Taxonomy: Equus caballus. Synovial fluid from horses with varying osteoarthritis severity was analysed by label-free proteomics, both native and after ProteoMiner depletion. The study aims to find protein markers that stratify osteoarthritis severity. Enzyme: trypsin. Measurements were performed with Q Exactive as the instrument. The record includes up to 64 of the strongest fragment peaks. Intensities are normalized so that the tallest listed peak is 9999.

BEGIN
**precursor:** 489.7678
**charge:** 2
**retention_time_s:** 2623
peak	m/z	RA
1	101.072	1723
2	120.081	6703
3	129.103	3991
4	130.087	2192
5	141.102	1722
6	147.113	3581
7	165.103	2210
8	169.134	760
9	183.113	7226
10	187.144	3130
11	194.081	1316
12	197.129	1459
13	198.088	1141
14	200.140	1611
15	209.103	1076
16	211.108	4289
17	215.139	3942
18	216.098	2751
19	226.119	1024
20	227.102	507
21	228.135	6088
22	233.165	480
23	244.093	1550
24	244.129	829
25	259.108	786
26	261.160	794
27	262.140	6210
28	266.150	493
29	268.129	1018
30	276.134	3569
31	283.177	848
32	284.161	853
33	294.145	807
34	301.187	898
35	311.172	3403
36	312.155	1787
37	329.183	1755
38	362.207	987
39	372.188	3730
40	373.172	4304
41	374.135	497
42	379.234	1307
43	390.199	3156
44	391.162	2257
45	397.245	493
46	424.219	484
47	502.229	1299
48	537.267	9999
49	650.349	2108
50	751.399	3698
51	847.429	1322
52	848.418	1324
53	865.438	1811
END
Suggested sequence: LNTLFQDK
Assignment confidence: 0.99
Modified residues: none | Chemical formula: C44H71N11O14 | Backbone bonds with an ion: 7 of 7 | Organism: Equus caballus
Labelled peaks: Imm-Q at 101.072 | Imm-F at 120.081 | y1-H2O at 129.103 | y1-NH3 at 130.087 | y1 at 147.113 | internal-TL-CO at 187.144 | internal-TL-H2O at 197.129 | internal-NT-H2O at 198.088 | a2 at 200.140 | b2-NH3 at 211.108 | internal-TL at 215.139 | internal-NT at 216.098 | b2 at 228.135 | internal-LF-CO at 233.165 | internal-QD at 244.093 | y2-H2O at 244.129 | internal-LF at 261.160 | y2 at 262.140 | internal-FQ at 276.134 | a3 at 301.187 | b3-H2O at 311.172 | b3-NH3 at 312.155 | b3 at 329.183 | internal-TLF at 362.207 | y3-H2O at 372.188 | y3-NH3 at 373.172 | y3 at 390.199 | internal-FQD at 391.162 | y7-H2O^2+ at 424.219 | y4 at 537.267 | y5 at 650.349 | y6 at 751.399 | y7-H2O at 847.429 | y7-NH3 at 848.418 | y7 at 865.438